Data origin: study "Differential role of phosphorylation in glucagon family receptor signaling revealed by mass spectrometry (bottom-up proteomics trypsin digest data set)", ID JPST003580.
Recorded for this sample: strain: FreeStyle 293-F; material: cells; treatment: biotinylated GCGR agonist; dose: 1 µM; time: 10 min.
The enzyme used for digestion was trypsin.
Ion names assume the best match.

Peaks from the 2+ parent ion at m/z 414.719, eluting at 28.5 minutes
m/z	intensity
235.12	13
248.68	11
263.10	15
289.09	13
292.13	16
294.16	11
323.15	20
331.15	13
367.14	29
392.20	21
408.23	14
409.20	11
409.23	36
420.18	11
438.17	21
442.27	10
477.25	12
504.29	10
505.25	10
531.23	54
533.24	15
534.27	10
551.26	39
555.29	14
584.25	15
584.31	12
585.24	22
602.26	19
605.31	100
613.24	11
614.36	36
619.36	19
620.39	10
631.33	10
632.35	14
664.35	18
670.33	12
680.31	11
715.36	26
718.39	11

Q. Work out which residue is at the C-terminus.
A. F (phenylalanine).

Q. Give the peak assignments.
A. 531.23: y4, 602.26: y5 +A, 715.36: y6 +L, 263.10: y2-NH3, 585.24: y5-NH3

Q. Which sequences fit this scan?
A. {"ILAHNNF": 0.95}

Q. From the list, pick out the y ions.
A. y4, y5 and y6.

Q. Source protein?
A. Insulin-like growth factor 2 mRNA-binding protein 1 (IGF2BP1, Q9NZI8), residues 281 to 287 (shared; other genes: 1).